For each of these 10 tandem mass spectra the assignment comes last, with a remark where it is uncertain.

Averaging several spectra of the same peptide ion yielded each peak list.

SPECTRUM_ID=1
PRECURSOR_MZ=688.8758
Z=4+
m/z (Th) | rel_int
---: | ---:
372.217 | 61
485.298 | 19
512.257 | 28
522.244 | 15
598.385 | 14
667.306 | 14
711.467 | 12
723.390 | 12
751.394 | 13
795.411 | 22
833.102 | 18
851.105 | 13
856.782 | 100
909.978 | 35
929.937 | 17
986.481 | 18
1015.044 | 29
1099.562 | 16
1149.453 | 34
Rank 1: AIAIMSHPIPNTNESHSIQIILPQK [0.90]
Matched peaks: 372.217 y3, 485.298 y4, 598.385 y5, 711.467 y6, 909.978 y16(2+), 1015.044 y18(2+), 795.411 y21(3+), 833.102 y22(3+), 856.782 y23(3+)

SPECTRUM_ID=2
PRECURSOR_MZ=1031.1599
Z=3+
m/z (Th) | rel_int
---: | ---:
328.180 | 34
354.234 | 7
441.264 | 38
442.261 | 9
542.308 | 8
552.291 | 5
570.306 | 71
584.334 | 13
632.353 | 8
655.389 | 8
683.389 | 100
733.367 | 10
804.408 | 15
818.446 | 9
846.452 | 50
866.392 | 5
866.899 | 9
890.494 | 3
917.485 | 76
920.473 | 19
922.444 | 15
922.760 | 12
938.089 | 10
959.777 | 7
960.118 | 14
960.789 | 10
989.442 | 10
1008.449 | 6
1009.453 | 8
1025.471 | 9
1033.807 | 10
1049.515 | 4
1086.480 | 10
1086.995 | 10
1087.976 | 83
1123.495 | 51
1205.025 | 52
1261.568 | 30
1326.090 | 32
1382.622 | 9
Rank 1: DVLLEIYAPWC(cam)GHC(cam)QSLEPTYNNLAK [0.90]
Matched peaks: 920.473 y8, 1049.515 y9, 866.392 y15(2+), 1087.976 y18(2+), 1123.495 y19(2+), 1205.025 y20(2+), 1261.568 y21(2+), 1326.090 y22(2+), 1382.622 y23(2+), 959.777 y24(3+), 328.180 b3, 441.264 b4, 570.306 b5, 683.389 b6, 846.452 b7, 917.485 b8, 1086.480 b18(2+), 552.291 b5-H2O, 542.308 a5, 655.389 a6, 818.446 a7, 1025.471 precursor-NH3(3+), 442.261 b4+i, 866.899 y15(2+)+i, 960.118 y24(3+)+i, 1086.995 b18(2+)+i

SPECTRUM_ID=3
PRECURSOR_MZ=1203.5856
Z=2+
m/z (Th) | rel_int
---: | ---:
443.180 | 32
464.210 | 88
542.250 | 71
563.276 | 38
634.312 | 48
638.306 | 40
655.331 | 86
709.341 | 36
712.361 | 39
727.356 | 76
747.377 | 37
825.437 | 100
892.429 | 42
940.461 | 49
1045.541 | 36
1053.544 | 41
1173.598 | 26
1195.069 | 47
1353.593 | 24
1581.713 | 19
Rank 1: AAGNEVIGIDLGTTNSC(cam)VAVMEGK [0.90]
Matched peaks: 464.210 y4, 563.276 y5, 634.312 y6, 1353.593 y13, 1581.713 y15, 443.180 b5, 542.250 b6, 655.331 b7, 712.361 b8, 825.437 b9, 940.461 b10, 1053.544 b11, 638.306 b7-NH3, 1195.069 precursor-NH3(2+)

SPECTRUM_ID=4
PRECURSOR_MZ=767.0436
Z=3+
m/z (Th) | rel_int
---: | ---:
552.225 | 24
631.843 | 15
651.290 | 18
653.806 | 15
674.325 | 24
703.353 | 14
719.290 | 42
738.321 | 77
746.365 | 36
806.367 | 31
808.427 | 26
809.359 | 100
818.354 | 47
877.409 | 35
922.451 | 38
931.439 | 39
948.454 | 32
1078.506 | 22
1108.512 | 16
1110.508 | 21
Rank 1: AFADAGADVLFIDALASVEEM(ox)K [0.90]
Matched peaks: 552.225 y4, 651.290 y5, 738.321 y6, 809.359 y7, 922.451 y8, 1108.512 y10, 719.290 b8, 818.354 b9, 931.439 b10, 1078.506 b11, 674.325 y6-CH4SO

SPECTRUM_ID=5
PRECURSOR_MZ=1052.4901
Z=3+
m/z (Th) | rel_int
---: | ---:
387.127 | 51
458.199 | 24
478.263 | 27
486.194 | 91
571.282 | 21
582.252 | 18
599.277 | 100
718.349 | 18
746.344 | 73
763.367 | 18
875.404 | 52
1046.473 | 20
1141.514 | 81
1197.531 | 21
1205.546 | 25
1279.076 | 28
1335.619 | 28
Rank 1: C(cam)PEVLFQPSMIGMEAAGIHETTYN(deam)SIMK [0.55] or other [0.45]
Matched peaks: 478.263 y4, 1141.514 y21(2+), 1205.546 y22(2+), 1279.076 y23(2+), 1335.619 y24(2+), 387.127 b3, 486.194 b4, 599.277 b5, 746.344 b6, 458.199 a4, 571.282 a5, 718.349 a6, 1046.473 precursor-H2O(3+)

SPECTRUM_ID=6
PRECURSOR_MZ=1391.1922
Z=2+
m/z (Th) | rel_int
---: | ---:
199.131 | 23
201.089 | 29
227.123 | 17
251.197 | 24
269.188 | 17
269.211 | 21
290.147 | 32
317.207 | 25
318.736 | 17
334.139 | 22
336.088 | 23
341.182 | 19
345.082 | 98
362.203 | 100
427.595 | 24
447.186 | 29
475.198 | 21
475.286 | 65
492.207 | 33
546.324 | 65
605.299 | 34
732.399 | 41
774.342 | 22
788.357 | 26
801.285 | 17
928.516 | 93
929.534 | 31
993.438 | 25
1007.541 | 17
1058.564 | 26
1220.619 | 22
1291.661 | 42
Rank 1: AFADSISN(deam)WADVVIAYEPVWAIGTGK [0.90]
Matched peaks: 362.203 y4, 475.286 y5, 546.324 y6, 732.399 y7, 928.516 y9, 1220.619 y11, 1291.661 y12, 290.147 b3, 492.207 b5, 605.299 b6, 993.438 b9, 334.139 internal FAD, 929.534 y9+i

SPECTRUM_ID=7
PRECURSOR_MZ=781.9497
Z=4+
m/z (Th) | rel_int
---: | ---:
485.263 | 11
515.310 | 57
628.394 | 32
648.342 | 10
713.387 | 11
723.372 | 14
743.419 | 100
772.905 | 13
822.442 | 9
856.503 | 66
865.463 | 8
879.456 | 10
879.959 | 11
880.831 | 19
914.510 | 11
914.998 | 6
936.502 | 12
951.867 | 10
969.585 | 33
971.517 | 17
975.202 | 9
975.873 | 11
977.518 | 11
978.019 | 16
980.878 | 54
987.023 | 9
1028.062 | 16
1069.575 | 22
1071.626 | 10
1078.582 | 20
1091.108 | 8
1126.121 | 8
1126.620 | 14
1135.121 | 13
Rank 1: AISNVPIHLSIYSPHVVNLTLIDLPGLTK [0.90]
Matched peaks: 515.310 y5, 628.394 y6, 743.419 y7, 856.503 y8, 969.585 y9, 880.831 y24(3+), 951.867 y26(3+), 980.878 y27(3+), 485.263 b5, 971.517 b18(2+), 1028.062 b19(2+), 1078.582 b20(2+), 1135.121 b21(2+), 1069.575 b20-H2O(2+), 1126.121 b21-H2O(2+), 1126.620 b21-NH3(2+)

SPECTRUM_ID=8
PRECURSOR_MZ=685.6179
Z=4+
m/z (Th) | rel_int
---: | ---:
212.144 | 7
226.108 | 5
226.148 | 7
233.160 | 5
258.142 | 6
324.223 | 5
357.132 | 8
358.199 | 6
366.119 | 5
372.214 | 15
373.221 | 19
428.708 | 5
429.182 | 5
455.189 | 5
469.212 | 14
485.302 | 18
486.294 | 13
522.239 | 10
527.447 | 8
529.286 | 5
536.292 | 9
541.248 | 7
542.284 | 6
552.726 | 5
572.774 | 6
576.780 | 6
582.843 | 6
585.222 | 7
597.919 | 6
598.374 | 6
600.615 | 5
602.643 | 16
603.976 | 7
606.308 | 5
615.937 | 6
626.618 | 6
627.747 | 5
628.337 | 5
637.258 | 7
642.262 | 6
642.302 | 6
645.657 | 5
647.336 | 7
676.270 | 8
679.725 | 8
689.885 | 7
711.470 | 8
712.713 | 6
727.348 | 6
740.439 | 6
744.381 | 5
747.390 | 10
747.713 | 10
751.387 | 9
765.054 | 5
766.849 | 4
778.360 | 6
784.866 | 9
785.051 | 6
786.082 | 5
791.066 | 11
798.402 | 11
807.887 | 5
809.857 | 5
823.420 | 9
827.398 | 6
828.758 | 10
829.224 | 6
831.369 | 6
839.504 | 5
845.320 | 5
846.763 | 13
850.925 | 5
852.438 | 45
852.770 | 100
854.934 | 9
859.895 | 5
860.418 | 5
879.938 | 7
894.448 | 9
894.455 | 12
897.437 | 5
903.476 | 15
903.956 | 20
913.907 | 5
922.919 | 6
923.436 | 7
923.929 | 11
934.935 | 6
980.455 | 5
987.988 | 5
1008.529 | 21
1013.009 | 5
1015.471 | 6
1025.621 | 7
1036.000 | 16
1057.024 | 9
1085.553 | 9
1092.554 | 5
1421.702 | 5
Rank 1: AIAIMSHPIPNTN(deam)ESHSVQIILPQK [0.85] or AIAIMSHPIPN(deam)TNESHSVQIILPQK [0.10]
These differ only in where the modification sits.
Matched peaks (best match): 372.214 y3, 485.302 y4, 598.374 y5, 711.470 y6, 1025.621 y9, 689.885 y12(2+), 747.390 y13(2+), 854.934 y15(2+), 903.476 y16(2+), 602.643 y16(3+), 1008.529 y18(2+), 791.066 y21(3+), 828.758 y22(3+), 852.438 y23(3+), 258.142 y2-NH3, 894.455 y16-H2O(2+), 324.223 internal ILP, 469.212 internal IMSH, 852.770 y23(3+)+i

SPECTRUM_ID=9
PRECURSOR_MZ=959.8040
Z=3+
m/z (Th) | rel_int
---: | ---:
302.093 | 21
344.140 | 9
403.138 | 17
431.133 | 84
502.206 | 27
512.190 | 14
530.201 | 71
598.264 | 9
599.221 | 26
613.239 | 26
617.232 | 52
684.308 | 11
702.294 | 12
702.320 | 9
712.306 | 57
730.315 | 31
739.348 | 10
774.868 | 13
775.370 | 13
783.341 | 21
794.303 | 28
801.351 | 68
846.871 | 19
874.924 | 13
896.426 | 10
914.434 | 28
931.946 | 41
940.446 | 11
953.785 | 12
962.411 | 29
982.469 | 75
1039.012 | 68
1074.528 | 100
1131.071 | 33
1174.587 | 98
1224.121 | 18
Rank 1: DADEVSLALTNSIASEALHGDISQHQR [0.90]
Matched peaks: 940.446 y8, 739.348 y13(2+), 774.868 y14(2+), 874.924 y16(2+), 931.946 y17(2+), 982.469 y18(2+), 1039.012 y19(2+), 1074.528 y20(2+), 1131.071 y21(2+), 1174.587 y22(2+), 1224.121 y23(2+), 302.093 b3, 431.133 b4, 530.201 b5, 617.232 b6, 730.315 b7, 801.351 b8, 914.434 b9, 512.190 b5-H2O, 599.221 b6-H2O, 712.306 b7-H2O, 783.341 b8-H2O, 896.426 b9-H2O, 403.138 a4, 502.206 a5, 702.320 a7, 953.785 precursor-H2O(3+), 344.140 internal DEV, 775.370 y14(2+)+i

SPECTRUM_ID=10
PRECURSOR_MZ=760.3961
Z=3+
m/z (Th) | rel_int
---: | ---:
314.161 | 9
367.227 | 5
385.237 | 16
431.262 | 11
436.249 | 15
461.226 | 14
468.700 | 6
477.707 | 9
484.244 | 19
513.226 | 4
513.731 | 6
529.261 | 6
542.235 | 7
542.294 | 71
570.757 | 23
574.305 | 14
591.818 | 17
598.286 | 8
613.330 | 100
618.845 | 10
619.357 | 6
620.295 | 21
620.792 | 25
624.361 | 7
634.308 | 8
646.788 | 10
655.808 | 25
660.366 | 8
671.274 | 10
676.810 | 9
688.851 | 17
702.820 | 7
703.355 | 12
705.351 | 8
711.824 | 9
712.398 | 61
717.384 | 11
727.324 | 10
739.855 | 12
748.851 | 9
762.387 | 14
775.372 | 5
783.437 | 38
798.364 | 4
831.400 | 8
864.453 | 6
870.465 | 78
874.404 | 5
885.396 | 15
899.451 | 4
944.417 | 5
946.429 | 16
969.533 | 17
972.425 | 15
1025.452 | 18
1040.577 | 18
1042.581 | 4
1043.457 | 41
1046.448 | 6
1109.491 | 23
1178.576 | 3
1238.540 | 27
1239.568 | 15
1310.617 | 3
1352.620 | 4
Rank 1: AAAAAGAGGEASSAPVAVSAVAPAGAAR [0.99]
Matched peaks: 542.294 y6, 613.330 y7, 712.398 y8, 783.437 y9, 870.465 y10, 969.533 y11, 1040.577 y12, 618.845 y14(2+), 484.244 b7, 598.286 b9, 727.324 b10, 798.364 b11, 885.396 b12, 972.425 b13, 1043.457 b14, 1239.568 b16, 1310.617 b17, 1025.452 b14-H2O, 944.417 a13, 367.227 internal PVAV, 619.357 y14(2+)+i

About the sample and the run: In terms of species, the sample is from Zea mays. Fragmentation = CID.